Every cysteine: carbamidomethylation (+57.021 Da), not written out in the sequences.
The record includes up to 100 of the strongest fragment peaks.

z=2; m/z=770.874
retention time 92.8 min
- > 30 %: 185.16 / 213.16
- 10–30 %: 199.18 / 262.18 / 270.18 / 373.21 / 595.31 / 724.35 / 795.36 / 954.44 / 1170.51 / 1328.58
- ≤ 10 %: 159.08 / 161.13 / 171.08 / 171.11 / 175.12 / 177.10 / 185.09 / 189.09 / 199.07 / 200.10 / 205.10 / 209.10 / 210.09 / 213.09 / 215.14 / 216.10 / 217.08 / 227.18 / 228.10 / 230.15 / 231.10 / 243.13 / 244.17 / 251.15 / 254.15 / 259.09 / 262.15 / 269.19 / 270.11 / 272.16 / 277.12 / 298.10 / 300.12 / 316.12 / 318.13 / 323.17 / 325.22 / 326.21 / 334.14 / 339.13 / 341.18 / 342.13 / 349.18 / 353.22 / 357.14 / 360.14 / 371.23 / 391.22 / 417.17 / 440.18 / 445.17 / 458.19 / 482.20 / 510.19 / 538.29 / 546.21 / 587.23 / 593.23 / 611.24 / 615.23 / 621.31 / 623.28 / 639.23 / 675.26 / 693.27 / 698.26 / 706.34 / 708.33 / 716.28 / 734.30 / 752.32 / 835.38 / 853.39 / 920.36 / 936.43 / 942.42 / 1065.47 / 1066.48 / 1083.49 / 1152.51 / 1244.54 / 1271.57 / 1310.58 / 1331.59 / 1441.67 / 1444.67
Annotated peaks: no assignments
Peptide: not identified

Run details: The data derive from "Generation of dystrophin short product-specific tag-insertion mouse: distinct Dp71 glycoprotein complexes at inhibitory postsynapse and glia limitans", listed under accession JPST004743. Sample origin: Mus musculus. Proteolysis: trypsin. Spectra from Q Exactive, fragmentation method HCD.